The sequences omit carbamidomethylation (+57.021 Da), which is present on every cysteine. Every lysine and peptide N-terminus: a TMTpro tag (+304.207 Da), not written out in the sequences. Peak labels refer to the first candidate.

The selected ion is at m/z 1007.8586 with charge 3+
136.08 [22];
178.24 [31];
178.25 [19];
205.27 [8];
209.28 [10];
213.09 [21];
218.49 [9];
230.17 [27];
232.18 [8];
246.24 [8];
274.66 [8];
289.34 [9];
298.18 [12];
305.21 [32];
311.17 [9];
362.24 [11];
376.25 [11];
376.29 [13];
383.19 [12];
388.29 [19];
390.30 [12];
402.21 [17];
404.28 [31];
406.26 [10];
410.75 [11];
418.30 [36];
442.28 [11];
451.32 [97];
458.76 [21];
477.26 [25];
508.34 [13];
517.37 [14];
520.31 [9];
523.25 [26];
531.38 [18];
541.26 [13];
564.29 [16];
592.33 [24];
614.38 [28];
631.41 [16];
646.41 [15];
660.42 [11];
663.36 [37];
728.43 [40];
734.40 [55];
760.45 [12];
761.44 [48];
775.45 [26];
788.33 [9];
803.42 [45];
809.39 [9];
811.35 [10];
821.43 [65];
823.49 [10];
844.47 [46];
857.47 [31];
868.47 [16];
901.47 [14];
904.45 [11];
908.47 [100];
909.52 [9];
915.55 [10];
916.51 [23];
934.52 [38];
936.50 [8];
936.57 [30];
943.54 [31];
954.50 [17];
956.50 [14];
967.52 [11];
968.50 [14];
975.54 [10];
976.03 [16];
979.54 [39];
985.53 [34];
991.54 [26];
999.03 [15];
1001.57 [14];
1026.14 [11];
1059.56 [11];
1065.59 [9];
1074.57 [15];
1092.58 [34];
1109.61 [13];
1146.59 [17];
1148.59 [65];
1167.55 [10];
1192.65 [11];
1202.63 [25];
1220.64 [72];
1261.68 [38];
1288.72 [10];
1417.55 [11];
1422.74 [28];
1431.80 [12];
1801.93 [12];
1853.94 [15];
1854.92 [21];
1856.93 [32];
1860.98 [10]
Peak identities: [(451.32, "y1 +K"), (614.38, "y2 +Y"), (728.43, "y3 +N"), (857.47, "y4 +E"), (985.53, "y5 +Q"), (1148.59, "y6 +Y"), (1261.68, "y7 +L"), (1801.93, "y13"), (901.47, "y13^2+"), (362.24, "b1 +G"), (477.26, "b2 +D"), (564.29, "b3 +S"), (663.36, "b4 +V"), (734.40, "b5 +A"), (821.43, "b6 +S"), (934.52, "b7 +L"), (991.54, "b8 +G"), (1092.58, "b9 +T"), (1220.64, "b10 +Q"), (967.52, "y5-18"), (968.50, "y5-17"), (803.42, "b6-18"), (916.51, "b7-18"), (1074.57, "b9-18"), (1202.63, "b10-18"), (1192.65, "a10"), (213.09, "internal-PD"), (383.19, "internal-PDLG"), (541.26, "internal-PDLGSA"), (136.08, "imm. Y"), (305.21, "cleaved tag")]
What it could be: {"GDSVASLGTQPDLGSALYQENYK": "99%"}
Error: -1.6 ppm
Explained intensity: 45%
Protein's organism: Homo sapiens
Measured neutral mass: 3020.554 Da
Peptide ends: one end was not made by the enzyme
Order not fixed by the main ion series: P11-A16

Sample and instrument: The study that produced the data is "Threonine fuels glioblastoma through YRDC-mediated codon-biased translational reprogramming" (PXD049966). Sample species: Homo sapiens. Sample conditions: strain: GSC456; material: glioblastoma stem cells; health: glioblastoma; fraction: 04. Proteolytic enzyme: trypsin. How were the spectra acquired? On Orbitrap Fusion Lumos, using HCD.